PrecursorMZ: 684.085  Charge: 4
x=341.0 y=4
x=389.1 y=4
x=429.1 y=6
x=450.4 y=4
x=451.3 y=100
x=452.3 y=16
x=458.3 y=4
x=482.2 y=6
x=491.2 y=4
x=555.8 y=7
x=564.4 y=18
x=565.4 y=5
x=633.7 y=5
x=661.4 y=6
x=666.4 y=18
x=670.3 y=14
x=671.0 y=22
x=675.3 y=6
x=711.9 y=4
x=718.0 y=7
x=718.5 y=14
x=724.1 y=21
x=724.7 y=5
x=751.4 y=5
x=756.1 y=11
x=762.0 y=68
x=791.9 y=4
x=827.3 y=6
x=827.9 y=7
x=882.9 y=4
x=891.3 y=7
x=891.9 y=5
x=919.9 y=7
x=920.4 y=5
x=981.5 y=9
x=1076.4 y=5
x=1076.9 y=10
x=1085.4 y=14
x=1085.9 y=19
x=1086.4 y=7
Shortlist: {"[TMTpro]-STEETEEQTQDAQGSEDLK[TMTpro]": 0.90}
Modified residues: a TMTpro tag on the N-terminus and a TMTpro tag on K19
Molecular formula: C99[13C]14H183N25[15N]4O48
Calculated mass: 2732.3121 Da
Share of listed intensity explained: 44%
Taxon: Streptomyces formicae
Observed mass: 2732.311 Da
Identified fragments: 451.3 (y1) | 452.3 (y1+i) | 564.4 (y2) | 565.4 (y2+i) | 670.3 (b9^2) | 751.4 (b4) | 791.9 (b11^2) | 827.3 (b12^2) | 891.3 (b13^2) | 919.9 (b14^2) | 981.5 (b6) | 1076.9 (b17-H2O^2 or b17-NH3^2) | 1085.9 (b17^2)

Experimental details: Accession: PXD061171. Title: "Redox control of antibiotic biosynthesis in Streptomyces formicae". Sample from Streptomyces formicae. Enzyme: trypsin. For these measurements the instrument was Orbitrap Eclipse and fragmentation was done by CID. Fragment tolerance: 0.5 m/z.